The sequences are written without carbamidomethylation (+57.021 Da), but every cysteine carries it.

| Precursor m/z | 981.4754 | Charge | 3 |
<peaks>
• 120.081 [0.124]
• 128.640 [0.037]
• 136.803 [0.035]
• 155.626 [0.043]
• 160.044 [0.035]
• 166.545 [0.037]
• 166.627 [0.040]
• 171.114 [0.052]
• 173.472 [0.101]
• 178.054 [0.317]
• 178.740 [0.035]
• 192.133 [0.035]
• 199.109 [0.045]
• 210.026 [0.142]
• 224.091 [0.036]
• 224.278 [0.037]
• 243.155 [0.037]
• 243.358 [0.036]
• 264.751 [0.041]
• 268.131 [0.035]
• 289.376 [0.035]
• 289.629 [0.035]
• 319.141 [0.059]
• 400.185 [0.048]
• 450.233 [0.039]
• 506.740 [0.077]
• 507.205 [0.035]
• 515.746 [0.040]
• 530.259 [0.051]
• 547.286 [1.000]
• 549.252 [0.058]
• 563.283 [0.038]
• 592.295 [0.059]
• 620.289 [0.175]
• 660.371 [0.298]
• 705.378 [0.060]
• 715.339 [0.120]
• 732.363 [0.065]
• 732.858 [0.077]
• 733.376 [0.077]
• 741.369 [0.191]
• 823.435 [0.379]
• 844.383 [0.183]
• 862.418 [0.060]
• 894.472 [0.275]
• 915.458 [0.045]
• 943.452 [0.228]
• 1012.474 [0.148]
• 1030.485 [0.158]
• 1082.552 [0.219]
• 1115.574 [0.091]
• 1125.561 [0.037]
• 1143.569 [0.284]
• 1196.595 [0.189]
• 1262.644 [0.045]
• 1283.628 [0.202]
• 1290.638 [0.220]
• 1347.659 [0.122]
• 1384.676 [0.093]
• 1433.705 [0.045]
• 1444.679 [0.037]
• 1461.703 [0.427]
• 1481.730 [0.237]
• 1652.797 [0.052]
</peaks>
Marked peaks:
y4 450.233
y5 +P 547.286
y6 +L 660.371
y7 +Y 823.435
y8 +A 894.472
y10 +TS 1082.552
y11 +N 1196.595
y12 +S 1283.628
y13 +T 1384.676
y14 +P 1481.730
y14 2+ 741.369
y16 +GN 1652.797
b6 715.339
b7 +E 844.383
b8 +V 943.452
b9 +S 1030.485
b9 2+ 515.746
b10 +L 1143.569
b11 +F 1290.638
b12 +G 1347.659
b13 +N 1461.703
y5-NH3 530.259
y14-H2O 2+ 732.363
y14-NH3 2+ 732.858
b9-H2O 1012.474
b9-H2O 2+ 506.740
b10-H2O 1125.561
b10-H2O 2+ 563.283
b13-NH3 1444.679
a8 915.458
a10 1115.574
a11 1262.644
a13 1433.705
internal-PT-CO 171.114
internal-PT 199.109
internal-FGN 319.141
internal-NPTS 400.185
F immonium 120.081
Peptide call: IRDTNDEVSLFGNPTSNTSAYLPSSTR, confident
Modifications: none | Molecular formula: C124H196N36O47 | Calculated mass: 2941.4054 Da | Precursor error: -0.3 ppm | Explained intensity: 78% | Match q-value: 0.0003 | Protein match: S-layer protein (KsCSTR_09970, A0A6G7GLF5) | Species: Kuenenia stuttgartiensis | Observed mass: 2941.404 Da | Termini: one end was not made by the enzyme | Stretches of unproven order: I1-D6, T18-S19, S24-R27

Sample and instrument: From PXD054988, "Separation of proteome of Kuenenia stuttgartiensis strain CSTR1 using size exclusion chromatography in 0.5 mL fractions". Species: Candidatus Kuenenia stuttgartensis. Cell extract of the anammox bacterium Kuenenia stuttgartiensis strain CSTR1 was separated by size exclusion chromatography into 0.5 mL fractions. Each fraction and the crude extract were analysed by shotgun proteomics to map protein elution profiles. Conditions of this sample: run type: fraction series; strain: CSTR1; material: cell extract; extract: size exclusion fraction F3 (0.5 mL); fraction: F3. The digesting enzyme was trypsin. Instrument used: Orbitrap Fusion. Fragmentation used: HCD.